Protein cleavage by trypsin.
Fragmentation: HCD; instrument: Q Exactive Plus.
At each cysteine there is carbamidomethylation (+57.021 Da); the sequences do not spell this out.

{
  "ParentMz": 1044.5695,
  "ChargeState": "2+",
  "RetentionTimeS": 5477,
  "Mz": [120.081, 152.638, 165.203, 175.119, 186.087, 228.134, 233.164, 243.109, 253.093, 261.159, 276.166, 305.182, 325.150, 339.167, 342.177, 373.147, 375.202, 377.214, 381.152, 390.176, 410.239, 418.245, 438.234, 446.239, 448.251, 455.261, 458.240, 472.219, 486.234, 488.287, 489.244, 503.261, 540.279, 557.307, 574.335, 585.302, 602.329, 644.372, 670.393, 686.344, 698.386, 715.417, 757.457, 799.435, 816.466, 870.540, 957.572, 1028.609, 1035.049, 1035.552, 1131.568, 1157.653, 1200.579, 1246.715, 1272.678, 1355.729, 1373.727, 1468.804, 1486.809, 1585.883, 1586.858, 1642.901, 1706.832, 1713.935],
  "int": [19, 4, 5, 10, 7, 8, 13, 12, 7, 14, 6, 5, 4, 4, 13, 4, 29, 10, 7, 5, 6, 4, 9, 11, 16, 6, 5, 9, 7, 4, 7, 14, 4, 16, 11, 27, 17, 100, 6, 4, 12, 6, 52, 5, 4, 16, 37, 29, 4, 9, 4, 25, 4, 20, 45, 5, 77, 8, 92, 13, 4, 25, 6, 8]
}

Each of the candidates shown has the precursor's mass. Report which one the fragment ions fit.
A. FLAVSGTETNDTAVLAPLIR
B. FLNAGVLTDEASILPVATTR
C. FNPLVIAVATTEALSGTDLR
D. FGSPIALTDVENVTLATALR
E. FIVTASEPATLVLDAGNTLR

Candidate B. b and y ions that find a matching peak: 2 for A, 24 for B, 1 for C, 2 for D and 2 for E.

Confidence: very high
Peak labels: immonium F = 120.081 | y1+ = 175.119 | int(NA) = 186.087 | int(LN) = 228.134 | a2+ = 233.164 | int(NAG) = 243.109 | b2+ = 261.159 | y2+ = 276.166 | int(NAGV) = 342.177 | b3+ = 375.202 | y3+ = 377.214 | a4+ = 418.245 | b4+ = 446.239 | y4+ = 448.251 | b5-NH3+ = 486.234 | b5+ = 503.261 | a6+ = 574.335 | b6-NH3+ = 585.302 | b6+ = 602.329 | y6+ = 644.372 | b7-NH3+ = 698.386 | b7+ = 715.417 | y7+ = 757.457 | b8-NH3+ = 799.435 | b8+ = 816.466 | y8+ = 870.540 | y9+ = 957.572 | y10+ = 1028.609 | b11+ = 1131.568 | y11+ = 1157.653 | b12-H2O+ = 1200.579 | y12+ = 1272.678 | y13+ = 1373.727 | y14-H2O+ = 1468.804 | y14+ = 1486.809 | y15+ = 1585.883 | y16+ = 1642.901 | y17+ = 1713.935